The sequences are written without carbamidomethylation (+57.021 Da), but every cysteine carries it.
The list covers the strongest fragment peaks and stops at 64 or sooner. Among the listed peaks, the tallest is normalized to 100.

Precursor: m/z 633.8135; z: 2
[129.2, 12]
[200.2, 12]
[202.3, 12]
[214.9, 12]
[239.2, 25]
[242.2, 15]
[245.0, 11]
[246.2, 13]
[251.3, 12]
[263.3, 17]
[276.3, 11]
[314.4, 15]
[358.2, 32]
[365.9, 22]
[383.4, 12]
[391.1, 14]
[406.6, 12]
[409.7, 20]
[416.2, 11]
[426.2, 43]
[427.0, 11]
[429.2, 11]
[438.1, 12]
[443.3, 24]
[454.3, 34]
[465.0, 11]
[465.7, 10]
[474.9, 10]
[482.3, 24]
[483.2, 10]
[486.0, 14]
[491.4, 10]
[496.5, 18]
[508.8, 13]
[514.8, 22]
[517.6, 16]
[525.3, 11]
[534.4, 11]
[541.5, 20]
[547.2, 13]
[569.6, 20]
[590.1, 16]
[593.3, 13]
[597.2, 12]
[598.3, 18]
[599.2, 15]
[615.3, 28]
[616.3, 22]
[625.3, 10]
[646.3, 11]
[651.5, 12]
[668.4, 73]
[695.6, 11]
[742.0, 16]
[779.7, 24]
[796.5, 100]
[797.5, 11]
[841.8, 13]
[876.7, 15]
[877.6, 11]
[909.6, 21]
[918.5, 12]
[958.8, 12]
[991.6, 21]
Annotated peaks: 129.2 = b2, 246.2 = y2, 358.2 = b4, 383.4 = y3, 443.3 = a5, 454.3 = b5-NH3, 482.3 = y4, 483.2 = y4 M+1, 597.2 = y5, 668.4 = y6, 796.5 = y7, 797.5 = y7 M+1, 909.6 = y8
Possible sequences:
* AGDNIQADVHAR (0.99)
Molecular formula: C51H83N19O19; Calculated monoisotopic mass: 1265.6113 Da; Bonds covered: 8 of 11; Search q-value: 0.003; Protein's organism: Deinococcus radiodurans; Observed mass: 1265.612 Da; Residues whose order the peaks leave open: A1-G2, D3-N4, A11-R12

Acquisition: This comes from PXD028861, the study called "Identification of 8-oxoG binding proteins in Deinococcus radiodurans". Sample: Deinococcus radiodurans R1 = ATCC 13939 = DSM 20539. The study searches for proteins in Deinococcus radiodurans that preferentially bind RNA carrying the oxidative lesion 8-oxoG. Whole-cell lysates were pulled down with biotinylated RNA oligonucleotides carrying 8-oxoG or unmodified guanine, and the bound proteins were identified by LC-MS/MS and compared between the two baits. Conditions of this sample: strain: R1 (ATCC 13939); material: whole-cell lysate; genotype: wild type; treatment: 8-oxoG-modified RNA bait; medium: TGY; time: harvested at OD600 0.8; extract: RNA affinity pull-down eluate. Protein cleavage by trypsin. Fragmented using HCD. Fragment tolerance: 0.5 m/z.